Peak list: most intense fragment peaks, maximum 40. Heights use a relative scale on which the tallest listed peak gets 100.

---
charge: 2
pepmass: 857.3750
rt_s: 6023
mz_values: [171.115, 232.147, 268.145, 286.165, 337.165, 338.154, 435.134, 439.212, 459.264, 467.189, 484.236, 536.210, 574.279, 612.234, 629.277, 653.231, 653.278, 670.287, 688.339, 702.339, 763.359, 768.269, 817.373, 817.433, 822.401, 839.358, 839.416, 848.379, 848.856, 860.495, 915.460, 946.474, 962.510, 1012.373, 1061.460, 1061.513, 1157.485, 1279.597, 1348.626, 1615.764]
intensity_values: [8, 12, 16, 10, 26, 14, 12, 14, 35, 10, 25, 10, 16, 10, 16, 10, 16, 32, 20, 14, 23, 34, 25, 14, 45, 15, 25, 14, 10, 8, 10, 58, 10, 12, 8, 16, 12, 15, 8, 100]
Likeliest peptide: (pyro)-QRS(ph)FADMLQDNLGR
Match probability: 0.99
PTMs: cyclisation to pyroglutamate on the N-terminus and phosphorylation on S3
Elemental formula: C68H109N22O26PS
Precursor error: +0.7 ppm
Intensity explained: 46%
Bond coverage: 7 of 13
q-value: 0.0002
Measured neutral mass: 1712.735 Da
Residues whose order the peaks leave open: Q1-R2, F4-A5, M7-L8, N11-R14
Fragment annotation: 268.145 b2 | 337.165 b3-H3PO4 | 435.134 b3 | 459.264 y4 | 484.236 b4-H3PO4 | 574.279 y5 | 653.231 b5 | 670.287 b6-H3PO4 | 702.339 y6 | 768.269 b6 | 848.379 prec-H2O++ | 848.856 prec-NH3++ | 946.474 y8 | 1012.373 b8 | 1061.513 y9 | 1157.485 b10-H3PO4 | 1279.597 y11 | 1348.626 y12-H3PO4

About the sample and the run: Sample details: organism: Hordeum vulgare; material: seed embryo; extract: phosphopeptide enrichment (HAMMOC). The digest was prepared with trypsin. The instrument used was TripleTOF 5600.